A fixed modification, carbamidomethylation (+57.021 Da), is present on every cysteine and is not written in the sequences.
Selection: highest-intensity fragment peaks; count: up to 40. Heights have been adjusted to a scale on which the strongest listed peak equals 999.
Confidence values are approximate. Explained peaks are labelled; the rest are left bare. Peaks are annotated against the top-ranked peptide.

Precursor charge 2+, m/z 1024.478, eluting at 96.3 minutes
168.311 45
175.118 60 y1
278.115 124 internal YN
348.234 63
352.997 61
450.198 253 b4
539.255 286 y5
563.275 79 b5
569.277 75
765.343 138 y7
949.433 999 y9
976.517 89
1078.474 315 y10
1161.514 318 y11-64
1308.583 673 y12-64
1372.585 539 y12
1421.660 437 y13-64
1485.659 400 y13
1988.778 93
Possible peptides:
  ATYNIIFM[+15.9949]EPSPEGGSYR (0.90)
Modifications: oxidation on M8 | Chemical formula: C91H134N22O30S | Matched intensity: 92% | Protein match: Fascin (MEDL_43946, A0A8S3TBM3) | Taxon: Mytilus edulis | Neutral mass: 2046.941 Da | Stretches of unproven order: A1-N4, F7-M8, P10-S11, P12-E13, G14-Y17

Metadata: This one is from Mytilus edulis. Sample conditions: material: digestive gland mitochondria; extract: phosphoprotein enrichment; treatment: normoxic control. Cleavage enzyme: trypsin. Which instrument? Q Exactive.